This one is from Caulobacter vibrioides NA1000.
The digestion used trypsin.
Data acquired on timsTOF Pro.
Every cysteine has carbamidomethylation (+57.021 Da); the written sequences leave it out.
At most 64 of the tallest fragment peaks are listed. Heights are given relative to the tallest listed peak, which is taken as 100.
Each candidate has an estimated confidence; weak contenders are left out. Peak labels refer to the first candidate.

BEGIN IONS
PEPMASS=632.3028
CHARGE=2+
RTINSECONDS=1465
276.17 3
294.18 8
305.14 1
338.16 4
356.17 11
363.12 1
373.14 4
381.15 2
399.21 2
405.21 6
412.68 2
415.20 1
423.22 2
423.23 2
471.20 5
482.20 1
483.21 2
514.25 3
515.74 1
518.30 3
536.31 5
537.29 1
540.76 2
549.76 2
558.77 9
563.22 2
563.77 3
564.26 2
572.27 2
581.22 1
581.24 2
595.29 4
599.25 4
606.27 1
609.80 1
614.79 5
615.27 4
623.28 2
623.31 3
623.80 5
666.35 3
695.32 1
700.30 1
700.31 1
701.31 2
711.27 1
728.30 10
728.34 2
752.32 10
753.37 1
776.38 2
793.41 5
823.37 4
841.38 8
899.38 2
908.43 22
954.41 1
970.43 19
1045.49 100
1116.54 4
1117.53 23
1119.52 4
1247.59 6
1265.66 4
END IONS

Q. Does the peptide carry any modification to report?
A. No, there is none to report.

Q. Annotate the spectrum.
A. 276.17 y(2)-H2O+; 294.18 y(2)+; 338.16 b(3)-H2O+; 356.17 b(3)+; 381.15 internal HDQ; 405.21 y(3)-H2O+; 412.68 b(7)-NH3++; 423.22 y(3)+; 471.20 b(4)+; 514.25 y(8)-H2O++; 518.30 y(4)-H2O+; 536.31 y(4)+; 549.76 y(9)-H2O++; 558.77 y(9)++; 581.24 b(5)-H2O+; 599.25 b(5)+; 623.31 parent-H2O++; 623.80 parent-NH3++; 711.27 b(6)-NH3+; 728.30 b(6)+; 776.38 y(6)-NH3+; 793.41 y(6)+; 823.37 b(7)-H2O+; 841.38 b(7)+; 908.43 y(7)+; 970.43 b(8)+; 1045.49 y(8)+; 1116.54 y(9)+

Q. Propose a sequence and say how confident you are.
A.
  FAHDQELEFK - 99%